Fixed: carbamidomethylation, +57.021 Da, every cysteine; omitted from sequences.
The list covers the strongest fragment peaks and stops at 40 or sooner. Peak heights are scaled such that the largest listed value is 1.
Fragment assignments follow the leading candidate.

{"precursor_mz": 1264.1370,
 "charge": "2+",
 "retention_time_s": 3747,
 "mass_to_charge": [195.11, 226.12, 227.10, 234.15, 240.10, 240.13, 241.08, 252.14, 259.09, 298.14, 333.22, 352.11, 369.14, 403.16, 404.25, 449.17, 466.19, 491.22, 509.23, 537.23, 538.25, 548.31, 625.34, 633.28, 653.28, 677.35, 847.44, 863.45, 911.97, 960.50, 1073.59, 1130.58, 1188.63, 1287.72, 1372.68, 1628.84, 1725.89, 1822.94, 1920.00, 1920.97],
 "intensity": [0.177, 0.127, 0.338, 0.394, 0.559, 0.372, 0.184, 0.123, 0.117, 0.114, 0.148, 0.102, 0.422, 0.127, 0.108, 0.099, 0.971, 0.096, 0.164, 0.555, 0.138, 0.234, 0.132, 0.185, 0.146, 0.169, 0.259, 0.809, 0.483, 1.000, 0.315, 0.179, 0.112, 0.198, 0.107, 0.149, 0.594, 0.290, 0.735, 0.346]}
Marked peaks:
| m/z | ion |
|---|---|
| 234.15 | y2 +SK |
| 333.22 | y3 +V |
| 404.25 | y4 +A |
| 548.31 | y6 +GS |
| 677.35 | y7 +E |
| 1287.72 | y13 |
| 1628.84 | y16 +PED |
| 1725.89 | y17 +P |
| 863.45 | y17 2+ |
| 1822.94 | y18 +P |
| 911.97 | y18 2+ |
| 1920.00 | y19 +P |
| 960.50 | y19 2+ |
| 240.10 | b2 +[Gln->pyro-Glu]-QQ |
| 369.14 | b3 +E |
| 466.19 | b4 +P |
| 537.23 | b5 +A |
| 352.11 | b3-NH3 |
| 449.17 | b4-NH3 |
| 509.23 | a5 |
| 195.11 | int PP |
| 227.10 | int EP |
| 240.13 | int PAA |
| 298.14 | int EPA |
| 538.25 | int PPEDV |
| 633.28 | int PPPPED |
| 653.28 | int PPEDVD |
Sequence: [Gln->pyro-Glu]-QQEPAAPPPPEDVDLLGLEGSAVSK (prob. 99%)
Formula: C111H175N27O40
Precursor error: +4.1 ppm
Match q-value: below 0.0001
Order not fixed by the main ion series: Q1-Q2, P10-D12, V13-L18, G20-S21, S24-K25

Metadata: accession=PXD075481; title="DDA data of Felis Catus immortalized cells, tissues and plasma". Source species: Felis catus. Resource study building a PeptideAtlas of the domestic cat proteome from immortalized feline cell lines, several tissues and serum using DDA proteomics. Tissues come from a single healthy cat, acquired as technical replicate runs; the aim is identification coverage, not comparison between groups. Recorded for this sample: material: brain tissue; health: healthy. Enzyme: trypsin. MS instrument: Q Exactive HF | fragmentation: HCD.